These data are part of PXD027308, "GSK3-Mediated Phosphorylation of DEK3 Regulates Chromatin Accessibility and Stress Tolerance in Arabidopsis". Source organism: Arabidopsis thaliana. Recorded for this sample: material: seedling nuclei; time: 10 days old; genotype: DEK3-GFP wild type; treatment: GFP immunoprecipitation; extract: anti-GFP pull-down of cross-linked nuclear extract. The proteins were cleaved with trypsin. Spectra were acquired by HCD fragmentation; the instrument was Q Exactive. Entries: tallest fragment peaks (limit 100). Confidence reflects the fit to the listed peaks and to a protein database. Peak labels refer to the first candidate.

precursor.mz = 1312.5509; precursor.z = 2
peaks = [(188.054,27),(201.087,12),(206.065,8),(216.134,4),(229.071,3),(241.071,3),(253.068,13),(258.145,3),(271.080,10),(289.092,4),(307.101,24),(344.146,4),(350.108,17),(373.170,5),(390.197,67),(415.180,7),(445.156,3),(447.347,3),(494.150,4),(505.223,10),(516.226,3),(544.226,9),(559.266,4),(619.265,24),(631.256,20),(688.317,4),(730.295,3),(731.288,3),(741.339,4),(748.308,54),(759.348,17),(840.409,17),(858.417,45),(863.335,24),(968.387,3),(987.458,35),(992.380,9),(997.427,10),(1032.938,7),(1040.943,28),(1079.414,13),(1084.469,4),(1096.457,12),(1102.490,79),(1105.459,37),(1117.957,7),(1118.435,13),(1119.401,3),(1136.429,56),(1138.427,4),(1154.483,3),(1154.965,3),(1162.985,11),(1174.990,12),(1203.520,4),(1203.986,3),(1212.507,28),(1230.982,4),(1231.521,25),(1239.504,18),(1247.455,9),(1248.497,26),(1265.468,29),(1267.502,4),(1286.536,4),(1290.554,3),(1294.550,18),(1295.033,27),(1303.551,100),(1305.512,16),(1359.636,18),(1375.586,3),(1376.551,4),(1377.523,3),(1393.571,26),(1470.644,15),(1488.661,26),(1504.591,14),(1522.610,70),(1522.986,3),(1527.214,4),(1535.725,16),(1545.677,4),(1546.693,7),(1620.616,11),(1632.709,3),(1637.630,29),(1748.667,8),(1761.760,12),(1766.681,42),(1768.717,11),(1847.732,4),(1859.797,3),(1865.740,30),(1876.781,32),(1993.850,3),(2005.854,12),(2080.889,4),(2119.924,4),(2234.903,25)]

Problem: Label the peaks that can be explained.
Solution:
* 390.197 = y3 +NEK
* 505.223 = y4 +D
* 619.265 = y5 +N
* 748.308 = y6 +E
* 863.335 = y7 +D
* 992.380 = y8 +E
* 1079.414 = y9 +S
* 1136.429 = y10 +G
* 1265.468 = y11 +E
* 1393.571 = y12 +K
* 1522.610 = y13 +E
* 1637.630 = y14 +D
* 1766.681 = y15 +E
* 1865.740 = y16 +V
* 1993.850 = y17 +K
* 997.427 = y17++
* 2080.889 = y18 +S
* 1040.943 = y18++
* 1105.459 = y19++ +E
* 1162.985 = y20++ +D
* 1212.507 = y21++ +V
* 201.087 = b2 +AE
* 415.180 = b4 +VD
* 544.226 = b5 +E
* 631.256 = b6 +S
* 759.348 = b7 +K
* 858.417 = b8 +V
* 987.458 = b9 +E
* 1102.490 = b10 +D
* 1231.521 = b11 +E
* 1359.636 = b12 +K
* 1488.661 = b13 +E
* 1545.677 = b14 +G
* 1632.709 = b15 +S
* 1761.760 = b16 +E
* 1876.781 = b17 +D
* 2005.854 = b18 +E
* 2234.903 = b20 +ND
* 1117.957 = b20++
* 1174.990 = b21++ +N
* 1239.504 = b22++ +E
* 258.145 = y2-H2O
* 373.170 = y3-NH3
* 730.295 = y6-H2O
* 731.288 = y6-NH3
* 1118.435 = y10-H2O
* 1119.401 = y10-NH3
* 1247.455 = y11-H2O
* 1376.551 = y12-NH3
* 1504.591 = y13-H2O
* 1620.616 = y14-NH3
* 1748.667 = y15-H2O
* 1847.732 = y16-H2O
* 1096.457 = y19-H2O++
* 1203.520 = y21-H2O++
* 1203.986 = y21-NH3++
* 741.339 = b7-H2O
* 840.409 = b8-H2O
* 1084.469 = b10-H2O
* 1470.644 = b13-H2O
* 1230.982 = b22-NH3++
* 516.226 = a5
* 1303.551 = prec-H2O++
* 216.134 = internal SK
* 344.146 = internal EVD
* 1546.693 = b14 isotope

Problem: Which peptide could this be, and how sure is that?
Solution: AEVDESKVEDEKEGSEDENDNEK
Confidence: high, 99%

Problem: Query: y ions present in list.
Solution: y3, y4, y5, y6, y7, y8, y9, y10, y11, y12, y13, y14, y15, y16, y17, y18, y19, y20 and y21.